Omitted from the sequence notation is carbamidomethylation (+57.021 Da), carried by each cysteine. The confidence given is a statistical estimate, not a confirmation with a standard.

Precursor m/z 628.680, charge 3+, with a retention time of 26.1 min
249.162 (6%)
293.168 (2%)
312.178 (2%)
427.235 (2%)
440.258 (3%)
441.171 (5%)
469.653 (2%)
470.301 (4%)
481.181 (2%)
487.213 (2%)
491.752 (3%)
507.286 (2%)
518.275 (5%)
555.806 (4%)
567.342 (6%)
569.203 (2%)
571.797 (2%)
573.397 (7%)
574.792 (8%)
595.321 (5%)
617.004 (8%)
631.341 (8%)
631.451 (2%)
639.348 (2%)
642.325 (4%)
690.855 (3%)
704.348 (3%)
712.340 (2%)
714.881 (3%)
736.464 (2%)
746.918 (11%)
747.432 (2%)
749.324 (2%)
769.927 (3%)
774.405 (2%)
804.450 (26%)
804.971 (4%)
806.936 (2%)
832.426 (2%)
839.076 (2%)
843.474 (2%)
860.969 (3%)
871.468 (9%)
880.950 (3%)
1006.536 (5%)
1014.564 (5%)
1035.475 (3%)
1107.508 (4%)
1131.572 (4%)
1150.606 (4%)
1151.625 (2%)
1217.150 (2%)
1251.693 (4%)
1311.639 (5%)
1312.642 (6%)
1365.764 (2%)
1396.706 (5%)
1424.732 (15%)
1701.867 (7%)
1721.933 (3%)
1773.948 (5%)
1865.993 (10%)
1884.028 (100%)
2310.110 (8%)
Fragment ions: 573.397 y5, 736.464 y6, 507.286 y8^2, 1150.606 y9, 1251.693 y10, 746.918 y12^2, 804.450 y13^2, 860.969 y14^2, 871.468 b7, 574.792 b9^2, 1311.639 b10, 1424.732 b11, 427.235 b7-H2O^2, 704.348 b11-NH3^2, 249.162 a2, 843.474 a7, 1884.028 p, 470.301 IDKI internal, 1312.642 b10 iso1
Putative peptide: YIDKITHYNYLILSK
Estimated confidence: secure
Share of listed intensity explained: 56%
Cleavages seen: 9 of 14
Protein's organism: Homo sapiens
Observed mass: 1883.018 Da
Specificity: one end was not made by the enzyme
Order not shown by the fragments: K4-I5, Y8-N9, I12-K15

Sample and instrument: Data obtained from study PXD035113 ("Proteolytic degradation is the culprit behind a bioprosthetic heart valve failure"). Species sampled: Homo sapiens. The enzyme used for digestion was trypsin. Acquisition was done on maXis.